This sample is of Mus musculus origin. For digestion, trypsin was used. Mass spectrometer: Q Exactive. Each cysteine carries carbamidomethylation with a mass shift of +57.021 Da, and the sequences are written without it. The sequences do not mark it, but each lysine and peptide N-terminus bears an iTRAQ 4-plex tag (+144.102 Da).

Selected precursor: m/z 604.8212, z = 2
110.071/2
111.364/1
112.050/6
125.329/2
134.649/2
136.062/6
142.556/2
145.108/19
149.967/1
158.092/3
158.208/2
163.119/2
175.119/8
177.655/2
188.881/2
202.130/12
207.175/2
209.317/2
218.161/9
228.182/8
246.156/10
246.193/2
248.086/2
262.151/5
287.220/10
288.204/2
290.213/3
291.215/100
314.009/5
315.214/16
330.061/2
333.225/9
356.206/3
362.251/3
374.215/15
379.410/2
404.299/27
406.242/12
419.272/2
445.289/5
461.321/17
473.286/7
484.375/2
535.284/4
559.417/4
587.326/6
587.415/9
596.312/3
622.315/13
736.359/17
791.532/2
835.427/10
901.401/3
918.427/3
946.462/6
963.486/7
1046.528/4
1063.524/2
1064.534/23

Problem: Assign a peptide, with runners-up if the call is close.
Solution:
  TQVNSEDK (confidence 0.99)

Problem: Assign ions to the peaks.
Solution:
* 291.22 = y1
* 406.24 = y2
* 535.28 = y3
* 622.32 = y4
* 736.36 = y5
* 835.43 = y6
* 963.49 = y7
* 246.16 = b1
* 374.22 = b2
* 473.29 = b3
* 587.33 = b4
* 918.43 = b7
* 946.46 = y7-NH3
* 356.21 = b2-H2O
* 901.40 = b7-NH3
* 218.16 = a1
* 445.29 = a3
* 596.31 = parent-NH3^2
* 145.11 = intact tag